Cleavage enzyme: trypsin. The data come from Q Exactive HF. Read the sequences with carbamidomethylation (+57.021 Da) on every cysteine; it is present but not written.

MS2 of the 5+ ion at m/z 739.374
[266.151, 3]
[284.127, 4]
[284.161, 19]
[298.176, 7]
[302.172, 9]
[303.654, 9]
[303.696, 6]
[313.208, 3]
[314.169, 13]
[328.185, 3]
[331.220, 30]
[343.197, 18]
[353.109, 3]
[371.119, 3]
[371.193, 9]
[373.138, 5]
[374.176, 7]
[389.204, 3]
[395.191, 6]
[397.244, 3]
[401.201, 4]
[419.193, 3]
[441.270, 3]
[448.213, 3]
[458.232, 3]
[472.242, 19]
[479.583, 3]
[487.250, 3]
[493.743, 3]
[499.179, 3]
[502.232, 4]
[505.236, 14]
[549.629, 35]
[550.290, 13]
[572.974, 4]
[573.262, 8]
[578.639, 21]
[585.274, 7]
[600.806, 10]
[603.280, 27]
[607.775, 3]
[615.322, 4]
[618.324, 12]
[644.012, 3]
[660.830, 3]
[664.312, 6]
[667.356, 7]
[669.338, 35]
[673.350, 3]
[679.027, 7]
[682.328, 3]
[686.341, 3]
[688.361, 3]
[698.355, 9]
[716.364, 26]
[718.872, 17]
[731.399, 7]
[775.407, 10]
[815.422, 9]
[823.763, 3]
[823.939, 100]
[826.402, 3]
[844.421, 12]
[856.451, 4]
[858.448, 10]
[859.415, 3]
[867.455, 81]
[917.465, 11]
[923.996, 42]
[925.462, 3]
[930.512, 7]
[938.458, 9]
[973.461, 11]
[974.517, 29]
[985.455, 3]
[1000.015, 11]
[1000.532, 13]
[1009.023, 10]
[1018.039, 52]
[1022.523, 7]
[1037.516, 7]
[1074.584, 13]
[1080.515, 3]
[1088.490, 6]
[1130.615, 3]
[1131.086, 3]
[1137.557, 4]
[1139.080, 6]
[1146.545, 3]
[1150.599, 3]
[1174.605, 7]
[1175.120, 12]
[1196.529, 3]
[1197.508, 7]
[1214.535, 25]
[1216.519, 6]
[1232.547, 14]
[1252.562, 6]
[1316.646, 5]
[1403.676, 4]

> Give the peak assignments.
LST-H2O internal	284.161
LSP internal	298.176
LST internal	302.172
y2-H2O	313.208
IAE internal	314.169
y2	331.220
b3	343.197
y6++	371.193
IEM internal	374.176
STLS internal	389.204
SPLV internal	397.244
SIAE internal	401.201
b4	472.242
y13+++	479.583
y9++	493.743
QIEM internal	502.232
y15+++	549.629
y10++	550.290
y16+++	578.639
b5-H2O	585.274
y11++	600.806
b5	603.280
y12-NH3++	660.830
y12++	669.338
y19+++	679.027
b6-H2O	698.355
b6	716.364
y13++	718.872
y14++	775.407
y15-NH3++	815.422
y15++	823.939
b7-H2O	826.402
b7	844.421
y16-H2O++	858.448
y16++	867.455
y17++	923.996
b8	973.461
y18++	974.517
y19-H2O++	1009.023
y19++	1018.039
y20++	1074.584
b9	1088.490
y22++	1174.605
b11-H2O	1214.535
b11	1232.547

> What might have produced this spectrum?
TQIEMLQEDGSIAELSTLSPLVHTLSGTTHGDRR
Match confidence: 0.99
Likely interfering peptide: VLCADLLAPEGYGEIIGGSER [z=3] - y4 448.213, y5 505.236, y6 618.324, y7 731.399, y9 917.465, y11 1137.557